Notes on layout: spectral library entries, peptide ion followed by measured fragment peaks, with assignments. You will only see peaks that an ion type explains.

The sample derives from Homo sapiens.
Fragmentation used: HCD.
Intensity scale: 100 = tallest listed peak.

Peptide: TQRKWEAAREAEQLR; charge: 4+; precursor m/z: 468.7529
101.072	18	Q immonium
102.056	23	E immonium
112.087	20	R-NH3 immonium
157.109	6	y1-H2O
158.093	11	y1-NH3
159.092	65	W immonium
175.120	47	y1
258.108	5	int. EQ
288.204	11	y2
386.215	6	b3
399.237	12	y3-NH3
413.263	5	int. QRK
416.263	21	y3
486.766	13	y8²⁺
514.312	18	b4
522.285	100	y9²⁺
545.305	11	y4
548.299	27	y13³⁺
577.800	24	y10-H2O²⁺
586.806	81	y10²⁺
590.987	31	y14³⁺
616.344	10	y5
679.848	20	y11²⁺
728.874	5	b12²⁺
743.895	11	y12²⁺
745.386	13	y6
884.465	5	y7-NH3
Confidence: 99%

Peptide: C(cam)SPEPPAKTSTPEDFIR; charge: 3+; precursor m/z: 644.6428
133.043	15	a1
169.097	5	int. PA
175.119	14	y1
195.113	6	int. PP
199.107	34	int. TP
200.138	5	int. AK
220.075	57	a2
227.102	36	int. PE
248.069	24	b2
266.149	10	int. PPA
297.192	10	int. PAK
388.699	12	y6²⁺
394.244	17	int. PPAK
435.271	23	y3
550.299	11	y4
597.311	6	y10²⁺
679.340	7	y5
681.355	20	y12²⁺
720.877	8	y13-H2O²⁺
721.382	8	y13-H2O²⁺ iso1
729.881	100	y13²⁺
776.394	40	y6
877.445	8	y7
964.472	19	y8
1065.518	27	y9
1193.614	6	y10
1264.655	6	y11
1361.703	12	y12
Confidence: 99%

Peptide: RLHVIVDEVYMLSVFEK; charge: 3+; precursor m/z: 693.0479
110.072	41	H immonium
120.082	26	F immonium
129.103	21	y1-H2O
136.077	100	Y immonium
147.114	16	y1
258.147	17	y2-H2O
310.208	14	b5²⁺
328.189	13	int. IVD
344.148	61	int. VDE
350.221	73	int. LHV
407.254	47	b3
417.256	31	b7²⁺
423.226	35	y3
443.216	16	int. VDEV
457.232	11	int. IVDE
478.327	31	a4
481.778	22	b8²⁺
506.324	85	b4
522.299	20	y4
591.415	23	a5
609.331	47	y5
619.409	68	b5
690.481	12	a6
718.478	31	b6
722.414	51	y6
833.504	53	b7
853.453	34	y7
962.551	52	b8
1016.520	40	y8
1061.617	29	b9
Confidence: 99%